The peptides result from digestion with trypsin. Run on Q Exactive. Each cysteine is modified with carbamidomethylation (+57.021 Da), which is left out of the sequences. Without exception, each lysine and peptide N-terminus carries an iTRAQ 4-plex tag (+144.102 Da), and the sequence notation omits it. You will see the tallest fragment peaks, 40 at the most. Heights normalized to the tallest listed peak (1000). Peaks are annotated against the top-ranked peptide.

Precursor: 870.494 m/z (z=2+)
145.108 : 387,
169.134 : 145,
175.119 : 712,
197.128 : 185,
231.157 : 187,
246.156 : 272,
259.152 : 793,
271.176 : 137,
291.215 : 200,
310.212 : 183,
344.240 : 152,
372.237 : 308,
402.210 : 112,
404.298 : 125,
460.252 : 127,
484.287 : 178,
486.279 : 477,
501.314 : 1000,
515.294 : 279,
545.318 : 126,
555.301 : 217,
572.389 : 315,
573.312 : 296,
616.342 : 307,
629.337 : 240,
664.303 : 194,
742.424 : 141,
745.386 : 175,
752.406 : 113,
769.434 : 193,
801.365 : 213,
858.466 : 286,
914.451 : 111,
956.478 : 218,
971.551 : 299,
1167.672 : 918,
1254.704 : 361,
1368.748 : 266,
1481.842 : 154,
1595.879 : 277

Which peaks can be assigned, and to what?
m/z 175.12: y1 +R
m/z 501.31: y4 +NVL
m/z 616.34: y5 +D
m/z 745.39: y6 +E
m/z 858.47: y7 +L
m/z 971.55: y8 +L
m/z 1167.67: y10 +PV
m/z 1254.70: y11 +S
m/z 1368.75: y12 +N
m/z 1481.84: y13 +L
m/z 259.15: b1 +N
m/z 372.24: b2 +L
m/z 486.28: b3 +N
m/z 573.31: b4 +S
m/z 769.43: b6 +PV
m/z 271.18: y2-17
m/z 484.29: y4-17
m/z 555.30: b4-18
m/z 752.41: b6-17
m/z 231.16: a1
m/z 344.24: a2
m/z 545.32: a4
m/z 169.13: int(PV-28)
m/z 197.13: int(PV)
m/z 310.21: int(PVL)
m/z 145.11: whole tag

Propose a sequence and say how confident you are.
NLNSPVLLEDNVLR (0.99)